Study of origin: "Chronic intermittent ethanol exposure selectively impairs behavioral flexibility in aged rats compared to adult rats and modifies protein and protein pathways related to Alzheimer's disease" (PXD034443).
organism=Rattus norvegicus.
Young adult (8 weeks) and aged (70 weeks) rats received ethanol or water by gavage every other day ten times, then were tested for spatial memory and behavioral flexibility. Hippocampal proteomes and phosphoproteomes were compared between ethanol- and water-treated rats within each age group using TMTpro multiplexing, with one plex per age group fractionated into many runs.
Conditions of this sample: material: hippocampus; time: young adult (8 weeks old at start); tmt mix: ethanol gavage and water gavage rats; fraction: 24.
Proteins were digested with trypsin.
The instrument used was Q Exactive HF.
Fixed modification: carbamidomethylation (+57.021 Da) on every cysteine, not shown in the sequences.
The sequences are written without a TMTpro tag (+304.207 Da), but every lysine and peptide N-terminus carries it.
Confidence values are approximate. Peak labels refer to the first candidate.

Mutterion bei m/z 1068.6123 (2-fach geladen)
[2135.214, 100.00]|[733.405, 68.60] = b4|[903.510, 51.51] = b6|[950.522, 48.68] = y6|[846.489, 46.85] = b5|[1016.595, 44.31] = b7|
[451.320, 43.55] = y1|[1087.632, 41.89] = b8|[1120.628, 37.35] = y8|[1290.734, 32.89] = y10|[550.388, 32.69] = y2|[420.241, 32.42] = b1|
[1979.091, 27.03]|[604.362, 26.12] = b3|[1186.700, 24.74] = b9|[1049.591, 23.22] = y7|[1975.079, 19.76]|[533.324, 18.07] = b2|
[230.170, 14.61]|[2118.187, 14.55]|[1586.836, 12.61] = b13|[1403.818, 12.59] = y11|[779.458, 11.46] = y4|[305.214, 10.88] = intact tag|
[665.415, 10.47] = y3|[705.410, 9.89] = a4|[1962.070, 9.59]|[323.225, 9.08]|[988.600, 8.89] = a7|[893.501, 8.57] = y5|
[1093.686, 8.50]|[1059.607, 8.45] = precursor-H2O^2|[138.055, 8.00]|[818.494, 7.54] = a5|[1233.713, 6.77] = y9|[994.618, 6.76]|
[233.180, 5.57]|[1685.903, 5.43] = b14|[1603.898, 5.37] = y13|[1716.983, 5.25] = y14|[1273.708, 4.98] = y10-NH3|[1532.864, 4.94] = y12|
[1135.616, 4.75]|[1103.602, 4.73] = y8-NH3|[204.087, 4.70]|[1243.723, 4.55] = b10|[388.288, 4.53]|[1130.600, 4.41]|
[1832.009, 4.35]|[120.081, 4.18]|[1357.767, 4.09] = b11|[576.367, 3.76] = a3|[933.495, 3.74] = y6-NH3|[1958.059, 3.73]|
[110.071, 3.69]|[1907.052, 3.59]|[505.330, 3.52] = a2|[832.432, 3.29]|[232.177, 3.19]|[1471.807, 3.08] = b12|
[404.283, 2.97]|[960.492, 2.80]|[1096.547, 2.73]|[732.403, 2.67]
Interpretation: DLAEIGIAVGNNDVK, 99%
Mods: only the fixed ones; Cleavages seen: 14 of 14; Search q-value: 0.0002; Source protein: Kinesin-1 heavy chain (Kif5b, Q2PQA9); Protein positions: 561-575; Protein's organism: Rattus norvegicus; Order not shown by the fragments: none